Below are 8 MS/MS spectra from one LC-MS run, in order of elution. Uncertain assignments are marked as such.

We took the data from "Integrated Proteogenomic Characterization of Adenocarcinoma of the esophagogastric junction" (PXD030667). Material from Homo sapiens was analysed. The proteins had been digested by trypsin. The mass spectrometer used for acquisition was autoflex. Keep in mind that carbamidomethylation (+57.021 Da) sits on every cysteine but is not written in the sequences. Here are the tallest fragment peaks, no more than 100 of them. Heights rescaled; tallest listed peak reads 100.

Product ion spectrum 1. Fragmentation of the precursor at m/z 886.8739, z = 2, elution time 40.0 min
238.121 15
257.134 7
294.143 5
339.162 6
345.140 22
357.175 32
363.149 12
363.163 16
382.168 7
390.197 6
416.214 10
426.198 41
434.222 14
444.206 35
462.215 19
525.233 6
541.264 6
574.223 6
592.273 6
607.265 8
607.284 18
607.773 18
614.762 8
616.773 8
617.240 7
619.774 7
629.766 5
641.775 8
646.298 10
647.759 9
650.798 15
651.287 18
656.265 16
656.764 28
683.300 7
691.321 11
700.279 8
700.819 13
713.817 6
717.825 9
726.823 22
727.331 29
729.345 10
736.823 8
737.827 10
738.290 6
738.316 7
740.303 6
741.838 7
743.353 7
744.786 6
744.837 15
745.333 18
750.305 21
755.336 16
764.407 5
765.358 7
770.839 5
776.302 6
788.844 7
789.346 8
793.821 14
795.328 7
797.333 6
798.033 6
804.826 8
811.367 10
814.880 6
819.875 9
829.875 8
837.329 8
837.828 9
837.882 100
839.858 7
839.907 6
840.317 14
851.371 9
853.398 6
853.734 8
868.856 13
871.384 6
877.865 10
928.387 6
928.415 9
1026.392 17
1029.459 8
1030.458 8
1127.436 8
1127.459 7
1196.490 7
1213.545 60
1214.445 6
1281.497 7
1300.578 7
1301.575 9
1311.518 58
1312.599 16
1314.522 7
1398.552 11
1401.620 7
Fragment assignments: 294.143: y3, 574.223: y5, 840.317: y7, 1026.392: y9, 1127.436: y10, 1311.518: y12, 656.265: y12(2+), 1398.552: y13, 750.305: y14(2+), 793.821: y15(2+), 837.329: y16(2+), 462.215: b5, 646.298: b7, 1312.599: b13, 740.303: b14(2+), 363.163: y4-H3PO4, 871.384: y8-H3PO4, 928.415: y9-H3PO4, 1029.459: y10-H3PO4, 1213.545: y12-H3PO4, 607.284: y12-H3PO4(2+), 1300.578: y13-H3PO4, 650.798: y13-H3PO4(2+), 1401.620: y14-H3PO4, 744.837: y15-H3PO4(2+), 357.175: b4-H2O, 444.206: b5-H2O, 541.264: b6-H2O, 729.345: b8-H2O, 691.321: b14-H3PO4(2+), 726.823: b15-H3PO4(2+), 755.336: b16-H3PO4(2+), 795.328: b16-H2O(2+), 434.222: a5, 837.882: precursor-H3PO4(2+), 877.865: precursor-H2O(2+), 363.149: int(SSTS), 727.331: b15-H3PO4(2+) isotope, 745.333: y15-H3PO4(2+) isotope, 837.828: y16(2+) isotope, 1030.458: y10-H3PO4 isotope, 1301.575: y13-H3PO4 isotope
Ranked matches:
#1 VSSTSPSTGEHELS[Phospho]AGF (0.99)
Modified residues: phosphorylation on S14 | Monoisotopic mass: 1771.7302 Da | Intensity explained: 59% | Bond coverage: 11 of 16 | Source protein: C-C chemokine receptor type 1 (CCR1, P32246) | Precursor neutral mass: 1771.733 Da

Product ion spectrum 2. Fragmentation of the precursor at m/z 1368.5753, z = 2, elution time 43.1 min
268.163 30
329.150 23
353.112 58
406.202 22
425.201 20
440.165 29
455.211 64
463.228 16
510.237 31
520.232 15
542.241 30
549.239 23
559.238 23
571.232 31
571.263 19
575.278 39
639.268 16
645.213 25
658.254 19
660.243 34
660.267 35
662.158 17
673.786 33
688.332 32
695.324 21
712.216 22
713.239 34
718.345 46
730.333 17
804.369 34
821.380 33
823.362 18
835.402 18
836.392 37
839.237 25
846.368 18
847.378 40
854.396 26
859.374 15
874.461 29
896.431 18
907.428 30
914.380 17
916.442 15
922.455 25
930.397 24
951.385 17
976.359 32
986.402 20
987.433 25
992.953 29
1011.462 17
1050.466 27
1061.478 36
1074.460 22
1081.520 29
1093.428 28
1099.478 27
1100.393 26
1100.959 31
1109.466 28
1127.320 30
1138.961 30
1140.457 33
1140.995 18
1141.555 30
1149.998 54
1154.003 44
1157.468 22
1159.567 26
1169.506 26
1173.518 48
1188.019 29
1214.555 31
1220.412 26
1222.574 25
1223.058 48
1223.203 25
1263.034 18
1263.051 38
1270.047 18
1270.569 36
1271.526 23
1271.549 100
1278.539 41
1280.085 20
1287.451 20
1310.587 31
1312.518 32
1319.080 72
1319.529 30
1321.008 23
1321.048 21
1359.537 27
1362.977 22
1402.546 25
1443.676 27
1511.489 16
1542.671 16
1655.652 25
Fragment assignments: 718.345: y6, 847.378: y7, 329.150: b3, 896.431: b8, 1011.462: b9, 673.786: y12-H2O(2+), 992.953: y18-H3PO4(2+), 1050.466: y19-H3PO4(2+), 1138.961: y20-H2O(2+), 425.201: b4-NH3, 1655.652: b15-H2O
Ranked matches:
#1 QEAIPDLEDS[Phospho]PPVSDSEEQQESAR (0.40)
#2 QEAIPDLEDSPPVSDS[Phospho]EEQQESAR (0.30)
#3 QEAIPDLEDSPPVS[Phospho]DSEEQQESAR (0.20)
Source protein: Death-inducer obliterator 1 (DIDO1, Q9BTC0) | Precursor neutral mass: 2735.136 Da

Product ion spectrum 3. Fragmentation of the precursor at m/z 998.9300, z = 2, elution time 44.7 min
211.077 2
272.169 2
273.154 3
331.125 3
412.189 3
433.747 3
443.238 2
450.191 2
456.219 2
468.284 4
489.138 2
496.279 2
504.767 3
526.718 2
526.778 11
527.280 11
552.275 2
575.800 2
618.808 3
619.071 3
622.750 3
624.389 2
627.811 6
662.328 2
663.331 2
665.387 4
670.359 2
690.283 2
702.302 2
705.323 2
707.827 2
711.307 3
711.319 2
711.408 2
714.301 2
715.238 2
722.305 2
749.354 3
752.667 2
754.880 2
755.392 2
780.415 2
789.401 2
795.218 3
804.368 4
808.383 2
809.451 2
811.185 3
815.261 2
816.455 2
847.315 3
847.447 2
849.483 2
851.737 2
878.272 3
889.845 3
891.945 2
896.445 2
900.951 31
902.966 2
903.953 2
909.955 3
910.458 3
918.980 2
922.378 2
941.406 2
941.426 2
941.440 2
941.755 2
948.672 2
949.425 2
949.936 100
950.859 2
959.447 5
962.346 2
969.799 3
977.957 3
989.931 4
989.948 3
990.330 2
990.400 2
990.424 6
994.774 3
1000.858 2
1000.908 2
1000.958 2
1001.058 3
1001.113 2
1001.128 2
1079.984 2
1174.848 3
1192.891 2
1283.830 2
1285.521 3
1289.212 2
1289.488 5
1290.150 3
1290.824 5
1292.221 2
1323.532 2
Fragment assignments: 272.169: y2, 468.284: y4, 624.389: y5, 526.778: y10(2+), 627.811: y12(2+), 711.307: y13(2+), 618.808: y12-H2O(2+), 702.302: y13-H2O(2+), 847.315: b8-H3PO4, 949.936: precursor-H3PO4(2+), 990.400: precursor-NH3(2+), 527.280: y10(2+) isotope
Ranked matches:
#1 [Gln->pyro-Glu]-QLS[Phospho]ALS[Phospho]SDGEGQGRPVPR (0.60)
#2 [Gln->pyro-Glu]-QLSALS[Phospho]S[Phospho]DGEGQGRPVPR (0.15)
#3 [Gln->pyro-Glu]-QLS[Phospho]ALSS[Phospho]DGEGQGRPVPR (0.10)
Source protein: ATP-binding cassette sub-family C member 3 (ABCC3, O15438) | Precursor neutral mass: 1995.845 Da

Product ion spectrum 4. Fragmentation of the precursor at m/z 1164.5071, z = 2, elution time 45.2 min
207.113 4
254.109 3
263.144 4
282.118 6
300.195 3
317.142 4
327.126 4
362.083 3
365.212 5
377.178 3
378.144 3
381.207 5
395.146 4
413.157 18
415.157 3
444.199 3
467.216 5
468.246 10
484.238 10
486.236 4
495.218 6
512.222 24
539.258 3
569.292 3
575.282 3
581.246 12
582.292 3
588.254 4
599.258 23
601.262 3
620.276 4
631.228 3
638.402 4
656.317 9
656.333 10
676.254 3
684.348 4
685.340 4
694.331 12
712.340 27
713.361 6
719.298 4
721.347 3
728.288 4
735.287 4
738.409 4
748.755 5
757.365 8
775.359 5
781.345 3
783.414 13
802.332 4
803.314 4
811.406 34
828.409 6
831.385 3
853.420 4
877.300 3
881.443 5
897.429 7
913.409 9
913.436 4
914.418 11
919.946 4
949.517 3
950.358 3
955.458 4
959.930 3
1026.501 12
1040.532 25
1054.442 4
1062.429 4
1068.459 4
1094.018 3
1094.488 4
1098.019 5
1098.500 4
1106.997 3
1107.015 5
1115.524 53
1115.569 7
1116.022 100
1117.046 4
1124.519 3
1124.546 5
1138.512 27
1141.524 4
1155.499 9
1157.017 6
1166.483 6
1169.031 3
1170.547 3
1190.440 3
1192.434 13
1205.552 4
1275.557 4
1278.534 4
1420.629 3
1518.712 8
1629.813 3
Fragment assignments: 381.207: y3, 468.246: y4, 569.292: y5, 656.333: y6, 757.365: y7, 828.409: y8, 282.118: b3, 413.157: b4, 512.222: b5, 599.258: b6, 712.340: b7, 811.406: b8, 955.458: b10, 1026.501: b11, 1170.547: b13, 897.429: y9-H3PO4, 1275.557: y13-H3PO4, 1518.712: y16-H3PO4, 395.146: b4-H2O, 581.246: b6-H2O, 694.331: b7-H2O, 831.385: b18-H3PO4(2+), 684.348: a7, 783.414: a8, 1115.524: precursor-H3PO4(2+), 1155.499: precursor-H2O(2+), 1116.022: precursor-H3PO4(2+) isotope
Ranked matches:
#1 HGSMVSLVSGASGYS[Phospho]ATSTSSFK (0.95)
Modified residues: phosphorylation on S15 | Monoisotopic mass: 2327.0141 Da | Intensity explained: 54% | Bond coverage: 15 of 22 | Source protein: Ceramide transfer protein (CERT1, Q9Y5P4) | Precursor neutral mass: 2327.000 Da

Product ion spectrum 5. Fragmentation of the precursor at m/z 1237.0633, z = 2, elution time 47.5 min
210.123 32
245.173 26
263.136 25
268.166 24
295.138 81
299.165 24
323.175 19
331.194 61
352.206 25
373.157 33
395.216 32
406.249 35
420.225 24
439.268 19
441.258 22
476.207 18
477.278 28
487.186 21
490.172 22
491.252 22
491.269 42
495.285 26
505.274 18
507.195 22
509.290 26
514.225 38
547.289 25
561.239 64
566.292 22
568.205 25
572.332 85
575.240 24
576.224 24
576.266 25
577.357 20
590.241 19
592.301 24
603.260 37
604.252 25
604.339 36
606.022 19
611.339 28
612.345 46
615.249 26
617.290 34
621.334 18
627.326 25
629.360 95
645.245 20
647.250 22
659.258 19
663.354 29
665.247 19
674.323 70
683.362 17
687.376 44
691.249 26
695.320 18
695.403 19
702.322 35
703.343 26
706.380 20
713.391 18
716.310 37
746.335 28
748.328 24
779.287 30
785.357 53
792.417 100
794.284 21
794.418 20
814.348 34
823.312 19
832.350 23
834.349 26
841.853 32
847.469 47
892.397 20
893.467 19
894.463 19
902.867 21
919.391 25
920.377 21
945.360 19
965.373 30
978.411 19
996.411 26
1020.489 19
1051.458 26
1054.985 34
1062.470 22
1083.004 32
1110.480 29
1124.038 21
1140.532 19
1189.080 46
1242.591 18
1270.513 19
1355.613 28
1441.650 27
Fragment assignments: 331.194: y3, 572.332: y6, 629.360: y7, 792.417: y8, 893.467: y9, 1441.650: y14, 268.166: b3, 603.260: b6, 702.322: b7, 611.339: y7-H2O, 612.345: y7-NH3, 1083.004: y23-H3PO4(2+), 505.274: b6-H3PO4, 604.339: b7-H3PO4, 785.357: b8-H2O, 847.469: b10-H3PO4, 674.323: a7, 894.463: y9 isotope
Ranked matches:
#1 IPGS[Phospho]PAVTAASSNTDMTYGGLASPK (0.90)
Modified residues: phosphorylation on S4 | Monoisotopic mass: 2472.1244 Da | Intensity explained: 28% | Bond coverage: 9 of 24 | Source protein: E3 ubiquitin-protein ligase MYCBP2 (MYCBP2, O75592) | Precursor neutral mass: 2472.112 Da

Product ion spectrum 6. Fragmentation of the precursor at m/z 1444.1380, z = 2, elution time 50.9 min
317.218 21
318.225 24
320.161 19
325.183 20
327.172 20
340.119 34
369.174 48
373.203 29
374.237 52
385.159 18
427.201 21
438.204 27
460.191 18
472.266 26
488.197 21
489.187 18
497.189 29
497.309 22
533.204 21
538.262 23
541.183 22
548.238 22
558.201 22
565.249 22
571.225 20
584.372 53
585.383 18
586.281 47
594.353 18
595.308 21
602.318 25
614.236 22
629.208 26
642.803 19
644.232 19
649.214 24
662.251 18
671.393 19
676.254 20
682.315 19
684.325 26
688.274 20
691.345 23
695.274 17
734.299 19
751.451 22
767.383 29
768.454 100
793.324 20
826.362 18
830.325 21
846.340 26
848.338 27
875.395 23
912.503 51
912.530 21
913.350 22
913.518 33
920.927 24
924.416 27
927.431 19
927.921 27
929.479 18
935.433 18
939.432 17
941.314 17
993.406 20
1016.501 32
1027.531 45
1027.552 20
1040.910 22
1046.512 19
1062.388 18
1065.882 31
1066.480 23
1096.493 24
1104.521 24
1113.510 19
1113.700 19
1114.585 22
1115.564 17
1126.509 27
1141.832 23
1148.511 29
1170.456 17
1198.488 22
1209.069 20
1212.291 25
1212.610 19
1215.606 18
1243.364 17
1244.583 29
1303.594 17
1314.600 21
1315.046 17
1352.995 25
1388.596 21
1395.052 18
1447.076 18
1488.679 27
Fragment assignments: 317.218: y3, 374.237: y4, 584.372: y6, 671.393: y7, 768.454: y8, 912.503: y10, 1027.552: y11, 1114.585: y12, 1215.606: y13, 1113.510: y22(2+), 1314.600: y26(2+), 488.197: b4, 662.251: b6, 846.340: b8, 767.383: y16-NH3(2+), 1104.521: y22-H2O(2+), 1148.511: y23-NH3(2+), 558.201: b5-NH3, 644.232: b6-H2O, 460.191: a4, 325.183: int(PLGG), 369.174: int(SPSP)
Ranked matches:
#1 MQNNSSPSIS[Phospho]PNTSFTSDGSPSPLGGIK (0.45)
#2 MQNNSSPSISPNTS[Phospho]FTSDGSPSPLGGIK (0.25)
#3 MQNNSSPSISPNT[Phospho]SFTSDGSPSPLGGIK (0.10)
Source protein: 5'-3' exoribonuclease 2 (XRN2, Q9H0D6) | Precursor neutral mass: 2886.261 Da

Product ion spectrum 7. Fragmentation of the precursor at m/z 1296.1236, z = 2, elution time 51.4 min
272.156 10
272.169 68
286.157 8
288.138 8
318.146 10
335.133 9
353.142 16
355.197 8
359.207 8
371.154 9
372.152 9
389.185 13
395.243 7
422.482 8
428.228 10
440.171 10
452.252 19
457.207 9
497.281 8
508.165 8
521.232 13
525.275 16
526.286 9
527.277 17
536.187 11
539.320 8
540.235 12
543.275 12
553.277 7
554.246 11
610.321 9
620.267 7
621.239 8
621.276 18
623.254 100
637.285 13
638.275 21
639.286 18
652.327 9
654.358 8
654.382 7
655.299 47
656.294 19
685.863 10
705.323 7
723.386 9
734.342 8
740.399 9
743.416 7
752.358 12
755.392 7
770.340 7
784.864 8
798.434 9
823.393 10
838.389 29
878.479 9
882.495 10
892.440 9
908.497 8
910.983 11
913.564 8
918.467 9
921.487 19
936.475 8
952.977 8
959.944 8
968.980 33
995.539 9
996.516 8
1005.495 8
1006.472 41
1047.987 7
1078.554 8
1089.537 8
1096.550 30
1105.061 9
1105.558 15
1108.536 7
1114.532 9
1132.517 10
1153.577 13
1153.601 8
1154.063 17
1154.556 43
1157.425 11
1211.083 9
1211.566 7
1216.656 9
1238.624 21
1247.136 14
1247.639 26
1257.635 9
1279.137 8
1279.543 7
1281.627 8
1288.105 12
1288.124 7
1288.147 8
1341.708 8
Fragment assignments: 272.169: y2, 623.254: y5, 838.389: y7, 1006.472: y9, 734.342: y14(2+), 784.864: y15(2+), 968.980: y19(2+), 1154.063: y23(2+), 1211.083: y24(2+), 655.299: b7, 752.358: b8, 823.393: b9, 936.475: b10, 428.228: y4-H3PO4, 525.275: y5-H3PO4, 740.399: y7-H3PO4, 908.497: y9-H3PO4, 995.539: y10-H3PO4, 1105.061: y23-H3PO4(2+), 637.285: b7-H2O, 638.275: b7-NH3, 918.467: b10-H2O, 1005.495: b11-H2O, 1247.136: precursor-H3PO4(2+), 371.154: int(PDGT), 1105.558: y23-H3PO4(2+) isotope, 1154.556: y23(2+) isotope, 1247.639: precursor-H3PO4(2+) isotope
Ranked matches:
#1 GLNPDGTPALSTLGGFSPASKPSS[Phospho]PR (0.90)
#2 GLNPDGTPALSTLGGFSPASKPS[Phospho]SPR (0.05)
Modified residues: phosphorylation on S24 | Monoisotopic mass: 2590.2428 Da | Intensity explained: 45% | Bond coverage: 12 of 25 | Source protein: Cyclin-L1 (CCNL1, Q9UK58) | Precursor neutral mass: 2590.233 Da

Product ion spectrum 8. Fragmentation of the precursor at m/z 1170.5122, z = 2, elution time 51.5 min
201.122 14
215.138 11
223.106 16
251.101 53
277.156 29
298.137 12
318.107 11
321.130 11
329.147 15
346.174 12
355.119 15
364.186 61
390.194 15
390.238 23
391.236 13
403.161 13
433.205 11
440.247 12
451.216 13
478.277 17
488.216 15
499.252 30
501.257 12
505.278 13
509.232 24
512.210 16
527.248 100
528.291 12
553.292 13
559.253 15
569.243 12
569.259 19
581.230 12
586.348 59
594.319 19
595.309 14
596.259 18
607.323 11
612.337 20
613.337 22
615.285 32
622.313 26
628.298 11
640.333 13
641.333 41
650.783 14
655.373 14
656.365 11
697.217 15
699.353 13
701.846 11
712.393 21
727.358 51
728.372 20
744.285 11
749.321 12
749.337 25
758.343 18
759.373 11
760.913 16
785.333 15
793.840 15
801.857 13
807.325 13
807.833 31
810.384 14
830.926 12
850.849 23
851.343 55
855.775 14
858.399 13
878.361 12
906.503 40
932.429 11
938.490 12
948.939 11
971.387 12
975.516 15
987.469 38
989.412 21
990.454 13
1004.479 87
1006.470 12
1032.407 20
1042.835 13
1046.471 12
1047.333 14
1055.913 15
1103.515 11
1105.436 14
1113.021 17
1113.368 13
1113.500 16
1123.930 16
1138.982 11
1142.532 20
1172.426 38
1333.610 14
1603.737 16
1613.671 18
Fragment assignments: 586.348: y5, 810.384: y7, 1004.479: y9, 1613.671: y15, 807.325: y15(2+), 850.849: y16(2+), 251.101: b2, 364.186: b3, 527.248: b4, 640.333: b5, 727.358: b6, 655.373: y6-H3PO4, 712.393: y7-H3PO4, 906.503: y9-H3PO4, 987.469: y9-NH3, 758.343: y15-H3PO4(2+), 801.857: y16-H3PO4(2+), 858.399: y17-H3PO4(2+), 346.174: b3-H2O, 509.232: b4-H2O, 622.313: b5-H2O, 223.106: a2, 499.252: a4, 612.337: a5, 329.147: int(SPSG), 390.238: int(LYL), 440.247: int(PTLQ)
Ranked matches:
#1 SYLYLSPSGNSS[Phospho]PPGS[Phospho]PTLQK (0.60)
#2 SYLYLSPS[Phospho]GNSSPPGS[Phospho]PTLQK (0.15)
#3 SYLYLSPSGNS[Phospho]SPPGS[Phospho]PTLQK (0.10)
Source protein: Tumor protein D52 (TPD52, P55327) | Precursor neutral mass: 2339.010 Da